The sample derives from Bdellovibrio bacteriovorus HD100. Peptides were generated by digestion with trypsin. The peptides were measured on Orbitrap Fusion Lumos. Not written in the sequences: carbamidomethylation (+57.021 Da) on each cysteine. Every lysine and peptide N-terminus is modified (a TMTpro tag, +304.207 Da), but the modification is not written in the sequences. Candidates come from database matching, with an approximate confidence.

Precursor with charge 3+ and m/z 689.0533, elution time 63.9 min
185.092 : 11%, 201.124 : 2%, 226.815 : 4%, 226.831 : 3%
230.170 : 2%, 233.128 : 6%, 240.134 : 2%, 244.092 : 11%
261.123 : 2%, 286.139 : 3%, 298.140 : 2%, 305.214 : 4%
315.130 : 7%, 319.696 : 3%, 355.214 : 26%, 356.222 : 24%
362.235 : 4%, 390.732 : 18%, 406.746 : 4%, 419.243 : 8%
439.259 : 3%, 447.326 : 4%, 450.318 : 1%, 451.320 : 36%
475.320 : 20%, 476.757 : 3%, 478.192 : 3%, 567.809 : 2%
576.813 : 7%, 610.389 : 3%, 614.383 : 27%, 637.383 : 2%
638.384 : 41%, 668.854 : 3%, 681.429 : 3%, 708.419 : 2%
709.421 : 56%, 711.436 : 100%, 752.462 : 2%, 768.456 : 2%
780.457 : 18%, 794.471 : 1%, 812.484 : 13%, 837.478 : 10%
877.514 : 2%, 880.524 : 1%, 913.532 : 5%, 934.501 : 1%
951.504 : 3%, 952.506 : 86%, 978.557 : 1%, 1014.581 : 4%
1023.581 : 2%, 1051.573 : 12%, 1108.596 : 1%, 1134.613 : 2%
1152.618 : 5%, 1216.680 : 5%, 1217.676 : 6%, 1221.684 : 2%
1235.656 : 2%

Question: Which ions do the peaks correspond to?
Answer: 201.124 = internal VT | 233.128 = internal PY-CO | 244.092 = internal AGD | 261.123 = internal PY | 305.214 = whole tag | 315.130 = internal AAGD | 356.222 = y3 2+ | 362.235 = b1 | 406.746 = y4 2+ | 447.326 = a2 | 451.320 = y1 | 475.320 = b2 | 610.389 = a3 | 614.383 = y2 | 638.384 = b3 | 681.429 = a4 | 709.421 = b4 | 711.436 = y3 | 752.462 = a5 | 780.457 = b5 | 794.471 = y4-H2O | 812.484 = y4 | 837.478 = b6 | 913.532 = y5 | 934.501 = b7-H2O | 952.506 = b7 | 1014.581 = y6 | 1023.581 = a8 | 1051.573 = b8 | 1134.613 = b9-H2O | 1152.618 = b9 | 1235.656 = b10-H2O

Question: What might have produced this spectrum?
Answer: GIYAAGDVTTTPYK - firm, 99%

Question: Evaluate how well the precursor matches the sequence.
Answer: theoretical_mz=689.0536; error=-0.4 ppm.

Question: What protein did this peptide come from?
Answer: Alkyl hydroperoxide reductase, subunit F (ahpF, Q6MK91), residues 484 to 497.